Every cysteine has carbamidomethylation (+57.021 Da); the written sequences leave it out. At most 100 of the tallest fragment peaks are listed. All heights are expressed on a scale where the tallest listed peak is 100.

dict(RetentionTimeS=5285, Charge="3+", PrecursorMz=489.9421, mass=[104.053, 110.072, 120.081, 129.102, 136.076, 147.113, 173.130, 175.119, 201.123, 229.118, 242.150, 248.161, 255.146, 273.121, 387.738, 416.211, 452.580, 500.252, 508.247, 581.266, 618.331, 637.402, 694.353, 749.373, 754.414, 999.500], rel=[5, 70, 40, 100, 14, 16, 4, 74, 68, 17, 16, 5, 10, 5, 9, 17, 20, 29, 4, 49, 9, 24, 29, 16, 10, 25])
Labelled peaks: 175.119 y1+ | 581.266 y5+ | 694.353 y6+ | 416.211 y7++ | 999.500 y9+ | 500.252 y9++ | 637.402 b6+ | 387.738 b7++ | 242.150 internal-LQ | 110.072 imm H | 136.076 imm Y
Best candidate: KLQVPAHLGYGER
Certainty: 0.90
Other candidates: none
Molecular formula: C66H106N20O18; Theoretical neutral mass: 1466.7994 Da; Mass error: +3.5 ppm; Source protein: Peptidyl-prolyl cis-trans isomerase (PP_4313, Q88EY7); Species: Pseudomonas putida; Measured neutral mass: 1466.804 Da; Order not fixed by the main ion series: K1-V4, P5-A6, G9-E12

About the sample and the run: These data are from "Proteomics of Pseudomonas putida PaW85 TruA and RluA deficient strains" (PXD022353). In terms of species, the sample is from Pseudomonas putida KT2440. Experimental condition: strain: PaW85 (KT2440 isogenic); material: whole cells; genotype: wild type; medium: M9 glucose + casamino acids; time: mid-log phase. Enzyme used for proteolysis: trypsin. Measured on LTQ Orbitrap XL.